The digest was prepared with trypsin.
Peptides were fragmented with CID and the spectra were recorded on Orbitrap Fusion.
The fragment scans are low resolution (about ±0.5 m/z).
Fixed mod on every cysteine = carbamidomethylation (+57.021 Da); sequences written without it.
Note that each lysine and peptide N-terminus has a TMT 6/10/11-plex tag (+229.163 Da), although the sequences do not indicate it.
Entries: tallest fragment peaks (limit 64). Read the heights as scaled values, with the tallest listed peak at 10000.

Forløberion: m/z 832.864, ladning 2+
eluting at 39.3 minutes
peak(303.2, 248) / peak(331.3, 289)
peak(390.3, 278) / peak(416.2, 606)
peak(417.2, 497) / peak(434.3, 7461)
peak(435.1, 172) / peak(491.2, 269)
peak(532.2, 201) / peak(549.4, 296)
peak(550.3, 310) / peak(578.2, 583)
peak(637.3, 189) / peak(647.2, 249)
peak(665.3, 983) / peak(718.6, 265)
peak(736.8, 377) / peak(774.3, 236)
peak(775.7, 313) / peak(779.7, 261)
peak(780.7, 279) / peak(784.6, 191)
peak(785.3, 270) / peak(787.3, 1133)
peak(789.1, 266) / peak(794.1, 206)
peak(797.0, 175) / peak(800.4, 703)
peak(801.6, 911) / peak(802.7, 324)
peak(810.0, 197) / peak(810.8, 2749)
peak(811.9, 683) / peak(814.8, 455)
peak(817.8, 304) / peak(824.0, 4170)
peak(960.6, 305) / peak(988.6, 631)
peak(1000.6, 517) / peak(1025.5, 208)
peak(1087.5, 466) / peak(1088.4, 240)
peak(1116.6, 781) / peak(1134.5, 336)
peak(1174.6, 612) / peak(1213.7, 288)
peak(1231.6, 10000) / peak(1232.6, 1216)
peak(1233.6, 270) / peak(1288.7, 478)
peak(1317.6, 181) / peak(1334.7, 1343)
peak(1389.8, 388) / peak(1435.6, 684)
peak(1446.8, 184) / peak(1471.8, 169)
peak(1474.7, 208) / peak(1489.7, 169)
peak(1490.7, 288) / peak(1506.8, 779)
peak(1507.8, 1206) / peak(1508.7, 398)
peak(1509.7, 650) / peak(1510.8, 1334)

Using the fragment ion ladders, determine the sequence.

The 2+ precursor ion, m/z 832.864, has neutral mass 1663.713 Da.

y series read C-terminus first; origin at water plus a proton (19.018):
y? 434.3: +415.3 = residues not identified by this step
y? 549.4: +115.1 = D
y? 1000.6: +451.2 = residues not identified by this step
y? 1087.5: +86.9 = S
y? 1174.6: +87.1 = S
y? 1334.7: +160.1 = C(+57.02)
From: last y ion; to: whole peptide (MH+); difference: 330.0 = T with the terminal +229.16

b ladder as read from the N-terminus, with a proton (1.007) as the base:
b1 331.3: +330.3 = T with the terminal +229.16
b2 491.2: +159.9 = C(+57.02)
b3 578.2: +87.0 = S
b4 665.3: +87.1 = S
b6 988.6: +323.3 = a gap (could be C(+57.02) + Y, or H + W, in either order)
b7 1116.6: +128.0 = Q
b8 1231.6: +115.0 = D
b9 1288.7: +57.1 = G
b10 1389.8: +101.1 = T
b11 1490.7: +100.9 = T
(MH+ - H2O) less the final b ion: 156.0 = R

These steps get as far as TCSS(323.3 Da)QDGTTR, leaving the gaps open.

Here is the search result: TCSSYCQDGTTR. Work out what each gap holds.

323.3 Da is YC(cam), whose residues add up to 323.094.
The peptide's calculated mass is 1663.713 Da.

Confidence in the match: 0.99
What each peak is:
| m/z | ion |
|---|---|
| 434.3 | y4 |
| 549.4 | y5 |
| 1000.6 | y8 |
| 1087.5 | y9 |
| 1174.6 | y10 |
| 1334.7 | y11 |
| 331.3 | b1 |
| 491.2 | b2 |
| 578.2 | b3 |
| 665.3 | b4 |
| 988.6 | b6 |
| 1116.6 | b7 |
| 1231.6 | b8 |
| 1288.7 | b9 |
| 1389.8 | b10 |
| 1490.7 | b11 |
| 416.2 | y4-H2O |
| 532.2 | y5-NH3 |
| 1317.6 | y11-NH3 |
| 647.2 | b4-H2O |
| 1213.7 | b8-H2O |
| 303.2 | a1 |
| 550.3 | a3 |
| 800.4 | a5 |
| 960.6 | a6 |
| 824.0 | parent-H2O^2 |
| 1088.4 | y9 13C |
| 1232.6 | b8 13C |